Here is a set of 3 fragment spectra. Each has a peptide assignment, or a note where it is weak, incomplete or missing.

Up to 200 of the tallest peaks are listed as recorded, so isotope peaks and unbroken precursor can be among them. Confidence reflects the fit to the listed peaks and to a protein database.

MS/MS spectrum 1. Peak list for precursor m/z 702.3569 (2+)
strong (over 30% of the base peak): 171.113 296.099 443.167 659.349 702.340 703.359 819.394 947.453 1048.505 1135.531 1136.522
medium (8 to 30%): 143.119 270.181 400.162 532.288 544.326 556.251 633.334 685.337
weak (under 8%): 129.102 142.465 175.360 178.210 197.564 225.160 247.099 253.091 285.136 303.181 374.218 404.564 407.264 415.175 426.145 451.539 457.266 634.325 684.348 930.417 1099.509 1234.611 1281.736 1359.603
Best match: not identified

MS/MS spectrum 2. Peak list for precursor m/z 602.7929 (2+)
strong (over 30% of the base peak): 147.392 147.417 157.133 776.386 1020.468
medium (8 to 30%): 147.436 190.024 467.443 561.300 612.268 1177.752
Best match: ALDESQSPTTR
Confidence: probable, 90%
PTMs: none | Precursor error: -1.6 ppm | Backbone bonds with an ion: 3 of 10 | Organism: Trichoplusia ni | Stretches of unproven order: A1-L2, D3-E4, S5-Q6, S7-R11
Peak labels: 157.133: a2, 561.300: y5, 776.386: y7, 1020.468: y9

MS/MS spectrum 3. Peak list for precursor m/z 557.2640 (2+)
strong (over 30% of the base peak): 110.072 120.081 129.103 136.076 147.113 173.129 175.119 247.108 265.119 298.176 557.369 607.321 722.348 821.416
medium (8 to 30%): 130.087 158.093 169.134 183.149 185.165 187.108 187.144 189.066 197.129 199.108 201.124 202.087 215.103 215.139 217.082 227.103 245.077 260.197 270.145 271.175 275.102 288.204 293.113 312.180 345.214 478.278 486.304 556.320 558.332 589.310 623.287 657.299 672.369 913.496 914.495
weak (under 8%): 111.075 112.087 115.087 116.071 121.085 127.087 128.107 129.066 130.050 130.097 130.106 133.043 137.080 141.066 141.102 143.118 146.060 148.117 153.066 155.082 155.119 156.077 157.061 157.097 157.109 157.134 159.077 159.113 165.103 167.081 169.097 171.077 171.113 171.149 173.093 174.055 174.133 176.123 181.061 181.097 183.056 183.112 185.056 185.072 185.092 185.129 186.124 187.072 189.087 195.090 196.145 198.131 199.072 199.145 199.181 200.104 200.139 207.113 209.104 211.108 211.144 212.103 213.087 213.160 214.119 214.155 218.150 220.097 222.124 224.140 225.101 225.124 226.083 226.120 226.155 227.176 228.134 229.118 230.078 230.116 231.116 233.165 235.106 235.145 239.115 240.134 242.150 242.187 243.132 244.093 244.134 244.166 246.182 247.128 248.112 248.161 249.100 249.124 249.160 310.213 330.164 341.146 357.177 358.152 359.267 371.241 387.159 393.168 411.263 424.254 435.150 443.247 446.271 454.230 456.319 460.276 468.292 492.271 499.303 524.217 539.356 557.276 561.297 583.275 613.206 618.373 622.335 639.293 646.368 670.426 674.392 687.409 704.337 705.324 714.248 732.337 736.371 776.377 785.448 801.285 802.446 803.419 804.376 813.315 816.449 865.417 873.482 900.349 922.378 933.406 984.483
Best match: not identified

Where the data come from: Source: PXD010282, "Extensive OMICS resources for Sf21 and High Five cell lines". Organisms in this study: Spodoptera frugiperda and Trichoplusia ni. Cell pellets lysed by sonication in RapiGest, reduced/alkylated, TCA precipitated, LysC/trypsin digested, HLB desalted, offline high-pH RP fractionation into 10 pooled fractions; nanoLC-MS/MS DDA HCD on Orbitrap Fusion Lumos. Proteolysis was carried out with trypsin. Fragment peaks have been charge-reduced to 1+ wherever their charge could be determined.